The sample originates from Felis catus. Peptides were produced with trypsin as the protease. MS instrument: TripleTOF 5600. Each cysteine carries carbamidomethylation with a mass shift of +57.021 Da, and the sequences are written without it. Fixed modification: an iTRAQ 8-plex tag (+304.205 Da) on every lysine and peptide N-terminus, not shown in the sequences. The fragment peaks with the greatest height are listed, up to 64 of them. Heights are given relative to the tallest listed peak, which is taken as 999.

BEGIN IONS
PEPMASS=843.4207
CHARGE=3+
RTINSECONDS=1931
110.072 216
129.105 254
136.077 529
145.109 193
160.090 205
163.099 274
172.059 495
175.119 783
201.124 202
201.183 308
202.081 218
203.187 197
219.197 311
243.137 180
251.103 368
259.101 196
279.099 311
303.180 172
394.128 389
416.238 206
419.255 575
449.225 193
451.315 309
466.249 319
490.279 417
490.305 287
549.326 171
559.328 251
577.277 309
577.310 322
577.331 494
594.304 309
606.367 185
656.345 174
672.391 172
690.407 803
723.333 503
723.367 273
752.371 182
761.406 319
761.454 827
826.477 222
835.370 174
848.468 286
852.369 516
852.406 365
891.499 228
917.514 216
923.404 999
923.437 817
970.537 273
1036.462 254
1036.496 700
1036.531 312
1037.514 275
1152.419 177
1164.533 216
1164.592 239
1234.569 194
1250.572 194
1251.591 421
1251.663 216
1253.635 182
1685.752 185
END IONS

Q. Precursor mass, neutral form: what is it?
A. 2527.240 Da [(m/z − 1.00728) × 3].

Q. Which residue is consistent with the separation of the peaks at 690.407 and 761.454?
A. The spacing comes out at 71.047. That corresponds to alanine (A), residue mass 71.037.

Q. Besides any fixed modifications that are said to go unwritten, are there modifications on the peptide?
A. No, none to report.

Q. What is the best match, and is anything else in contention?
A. NASLASSNSDLQLAEEQYQR
ID confidence: very high, 99%
Alternative assignments: none

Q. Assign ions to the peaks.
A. [(175.119, "y1"), (303.180, "y2"), (466.249, "y3"), (594.304, "y4"), (723.333, "y5"), (852.369, "y6"), (923.437, "y7"), (1036.496, "y8"), (419.255, "b1"), (577.331, "b3"), (690.407, "b4"), (761.454, "b5"), (848.468, "b6"), (1251.591, "b10"), (577.277, "y4-NH3"), (835.370, "y6-NH3"), (672.391, "b4-H2O"), (917.514, "b7-H2O"), (1234.569, "b10-NH3"), (549.326, "a3"), (201.124, "internal-SL"), (202.081, "internal-SN"), (136.077, "imm Y")]

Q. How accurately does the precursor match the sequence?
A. Error in ppm: -2.2 (calculated m/z 843.4225).

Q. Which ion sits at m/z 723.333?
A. Identity of m/z 723.333: y5 - the last 5 residues (EQYQR), charge 1+.

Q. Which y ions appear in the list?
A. y1, y2, y3, y4, y5, y6, y7 and y8.

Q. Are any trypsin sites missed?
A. Zero missed sites.